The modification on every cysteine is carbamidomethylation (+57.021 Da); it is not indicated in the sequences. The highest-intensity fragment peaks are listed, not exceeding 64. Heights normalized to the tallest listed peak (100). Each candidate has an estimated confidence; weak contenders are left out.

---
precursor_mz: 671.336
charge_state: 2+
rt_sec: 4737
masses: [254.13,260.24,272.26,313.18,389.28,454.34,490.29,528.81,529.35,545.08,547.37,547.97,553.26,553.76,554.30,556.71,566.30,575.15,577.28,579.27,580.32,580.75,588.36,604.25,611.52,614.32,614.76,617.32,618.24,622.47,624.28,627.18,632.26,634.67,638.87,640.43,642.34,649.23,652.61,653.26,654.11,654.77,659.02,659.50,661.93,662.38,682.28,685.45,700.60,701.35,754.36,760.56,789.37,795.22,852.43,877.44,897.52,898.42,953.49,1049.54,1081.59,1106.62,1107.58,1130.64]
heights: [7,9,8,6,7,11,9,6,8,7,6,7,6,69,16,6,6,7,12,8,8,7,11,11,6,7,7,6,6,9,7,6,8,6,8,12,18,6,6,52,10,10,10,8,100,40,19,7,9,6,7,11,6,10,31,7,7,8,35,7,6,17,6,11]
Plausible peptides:
- STTVTGIEMFQK (prob. 99%)
Modifications: none | Intensity explained: 33% | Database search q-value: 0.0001 | Protein's organism: Prymnesium parvum | Measured neutral mass: 1340.657 Da | Order not shown by the fragments: S1-T2, T3-V4, M9-K12
Peak assignments:
| m/z | ion |
|---|---|
| 272.26 | b3-H2O |
| 389.28 | b4 |
| 490.29 | b5 |
| 529.35 | b6-H2O |
| 547.37 | b6 |
| 553.26 | y4 |
| 577.28 | y10^2 |
| 642.34 | b7-H2O |
| 661.93 | precursor-H2O^2 |
| 682.28 | y5 |
| 789.37 | b8 |
| 852.43 | y7 |
| 953.49 | y8 |
| 1049.54 | b10-H2O |

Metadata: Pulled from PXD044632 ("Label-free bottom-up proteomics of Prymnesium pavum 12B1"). Sample species: Prymnesium parvum. Recorded for this sample: strain: 12B1; material: lyophilized cell pellet; extract: tryptic peptides (urea/SDS lysate). Proteins were cut into peptides with trypsin. Acquisition details: instrument Orbitrap Fusion, fragmentation CID. Fragment m/z values are accurate only to about 0.5.